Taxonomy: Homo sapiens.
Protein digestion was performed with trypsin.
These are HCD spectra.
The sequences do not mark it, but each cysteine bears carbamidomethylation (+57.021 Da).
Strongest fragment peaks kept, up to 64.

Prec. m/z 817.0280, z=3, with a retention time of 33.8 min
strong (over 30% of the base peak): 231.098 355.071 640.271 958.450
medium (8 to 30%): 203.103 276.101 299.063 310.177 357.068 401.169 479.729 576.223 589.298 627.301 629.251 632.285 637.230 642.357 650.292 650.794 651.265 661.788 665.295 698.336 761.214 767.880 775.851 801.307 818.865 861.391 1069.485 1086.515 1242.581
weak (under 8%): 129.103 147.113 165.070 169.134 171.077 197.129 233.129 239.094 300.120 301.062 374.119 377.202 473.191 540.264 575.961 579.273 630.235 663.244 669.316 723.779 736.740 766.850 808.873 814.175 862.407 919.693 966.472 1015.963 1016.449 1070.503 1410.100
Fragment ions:
- y1 +K, 147.113
- y3 +TE, 377.202
- y4 +Y, 540.264
- y5 +S, 627.301
- y6 +A, 698.336
- y7 +Y, 861.391
- y8 +P, 958.450
- y8^2+, 479.729
- y9 +Q, 1086.515
- y17^2+, 1015.963
- b2 +TE, 231.098
- y1-H2O, 129.103
- b3-H2O, 300.120
- b4-H2O, 401.169
- b10-H2O, 1069.485
- a2, 203.103
- EED internal, 374.119
- VEED internal, 473.191
Best hit: TESTPVVEEDEM[Oxidation]QPYASYTEK (high, 99%)
Calculated mass: 2448.0526 Da; Error: +3.9 ppm; Explained intensity: 37%; Bonds covered: 10 of 20; Organism: Homo sapiens; Observed mass: 2448.062 Da